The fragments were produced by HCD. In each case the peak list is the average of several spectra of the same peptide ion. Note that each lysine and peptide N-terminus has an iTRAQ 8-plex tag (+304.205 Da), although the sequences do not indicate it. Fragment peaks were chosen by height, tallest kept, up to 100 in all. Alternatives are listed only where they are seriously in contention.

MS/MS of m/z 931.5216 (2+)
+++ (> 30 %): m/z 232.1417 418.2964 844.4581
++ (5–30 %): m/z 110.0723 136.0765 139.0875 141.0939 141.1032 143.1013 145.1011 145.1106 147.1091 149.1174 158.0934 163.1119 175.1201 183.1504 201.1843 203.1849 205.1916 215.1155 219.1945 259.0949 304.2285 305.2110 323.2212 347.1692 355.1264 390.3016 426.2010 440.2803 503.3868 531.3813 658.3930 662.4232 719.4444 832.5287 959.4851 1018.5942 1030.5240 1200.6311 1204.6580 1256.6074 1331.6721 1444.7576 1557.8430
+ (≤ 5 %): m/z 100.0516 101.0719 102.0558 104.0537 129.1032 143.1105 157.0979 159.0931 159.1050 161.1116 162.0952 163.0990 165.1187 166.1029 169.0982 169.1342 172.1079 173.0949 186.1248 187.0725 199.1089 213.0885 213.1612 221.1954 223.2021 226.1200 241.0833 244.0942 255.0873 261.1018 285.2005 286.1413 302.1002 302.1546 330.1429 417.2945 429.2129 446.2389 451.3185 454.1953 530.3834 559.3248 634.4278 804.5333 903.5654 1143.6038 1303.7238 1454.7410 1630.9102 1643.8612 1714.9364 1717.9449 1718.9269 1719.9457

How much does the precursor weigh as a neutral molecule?
From (m/z − 1.00728) × 2 we get 1861.029 Da.

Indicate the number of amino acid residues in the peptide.
Number of residues: 15.

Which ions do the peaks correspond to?
102.06: Imm-E
104.05: Imm-M
158.09: y(1)-NH3
175.12: y(1)
187.07: AD internal
213.16: VL internal
215.12: y(2)-NH3
232.14: y(2)
244.09: ADG internal
286.14: GEV internal
302.10: DGE internal
302.15: IMG internal
305.21: cleaved tag
330.14: y(3)-NH3
347.17: y(3)
390.30: a(1)
418.30: b(1)
429.21: y(4)-NH3
446.24: y(4)
503.39: a(2)
531.38: b(2)
559.32: y(5)
634.43: a(3)
658.39: y(6)
662.42: b(3)
719.44: b(4)
804.53: a(5)
832.53: b(5)
844.46: y(8)
903.57: b(6)
959.49: y(9)
1018.59: b(7)
1030.52: y(10)
1143.60: y(11)
1200.63: y(12)
1204.66: b(9)
1303.72: b(10)
1331.67: y(13)
1444.76: y(14)
1630.91: b(13)

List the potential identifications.
LIMGLADGEVLVDGR
Estimated confidence: 99%

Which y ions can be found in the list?
y1, y2, y3, y4, y5, y6, y8, y9, y10, y11, y12, y13 and y14.

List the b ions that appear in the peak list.
b1, b2, b3, b4, b5, b6, b7, b9, b10 and b13.